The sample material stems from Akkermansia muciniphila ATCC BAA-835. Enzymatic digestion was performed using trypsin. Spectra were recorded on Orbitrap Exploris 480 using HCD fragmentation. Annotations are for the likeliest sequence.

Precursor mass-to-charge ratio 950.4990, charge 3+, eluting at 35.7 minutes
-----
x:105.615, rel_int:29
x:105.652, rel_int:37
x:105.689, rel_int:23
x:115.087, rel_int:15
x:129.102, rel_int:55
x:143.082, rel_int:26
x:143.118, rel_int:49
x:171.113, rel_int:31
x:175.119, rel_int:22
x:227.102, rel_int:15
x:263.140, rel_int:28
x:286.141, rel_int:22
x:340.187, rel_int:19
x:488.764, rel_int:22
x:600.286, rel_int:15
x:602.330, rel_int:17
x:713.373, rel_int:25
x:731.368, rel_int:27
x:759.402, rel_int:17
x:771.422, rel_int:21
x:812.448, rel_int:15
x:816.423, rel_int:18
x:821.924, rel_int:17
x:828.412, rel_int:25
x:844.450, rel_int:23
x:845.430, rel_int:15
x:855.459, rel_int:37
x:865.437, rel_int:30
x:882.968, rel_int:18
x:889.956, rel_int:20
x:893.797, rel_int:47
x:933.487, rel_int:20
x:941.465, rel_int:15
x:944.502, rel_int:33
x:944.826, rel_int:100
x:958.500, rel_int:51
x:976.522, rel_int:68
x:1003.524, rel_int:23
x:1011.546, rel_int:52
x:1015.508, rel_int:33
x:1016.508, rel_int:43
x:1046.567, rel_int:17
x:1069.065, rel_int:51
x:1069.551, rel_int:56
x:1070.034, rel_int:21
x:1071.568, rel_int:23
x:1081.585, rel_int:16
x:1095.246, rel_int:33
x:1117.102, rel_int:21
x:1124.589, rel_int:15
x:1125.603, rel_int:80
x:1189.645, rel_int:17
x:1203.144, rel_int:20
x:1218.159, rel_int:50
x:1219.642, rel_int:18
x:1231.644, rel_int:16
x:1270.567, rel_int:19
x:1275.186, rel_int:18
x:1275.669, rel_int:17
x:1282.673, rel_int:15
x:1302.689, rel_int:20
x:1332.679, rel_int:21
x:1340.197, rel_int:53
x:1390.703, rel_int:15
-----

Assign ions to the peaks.
precursor-NH3+++ 944.826
y18++ 1125.603
y22++ 1340.197
y16++ 1011.546
y17++ 1069.065
y8+ 958.500
y20++ 1218.159
a2+ 143.118
y22+++ 893.797
y21+++ 855.459
precursor-H2O+++ 944.502
b2+ 171.113
y6+ 731.368
b8+ 828.412
b7+ 713.373
y7+ 844.450
y9+ 1071.568
b17++ 1003.524
b3+ 286.141
y1+ 175.119
y18-NH3++ 1117.102
y11+ 1332.679
b15++ 889.956
b22++ 1302.689
b14++ 816.423
y14++ 882.968
b13++ 759.402
y5+ 602.330
y19++ 1189.645
y8-NH3+ 941.465
b19++ 1124.589
y21++ 1282.673

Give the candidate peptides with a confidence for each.
AVDEGKLDKERYLNFLNLENEIAR
Probability correct: 99%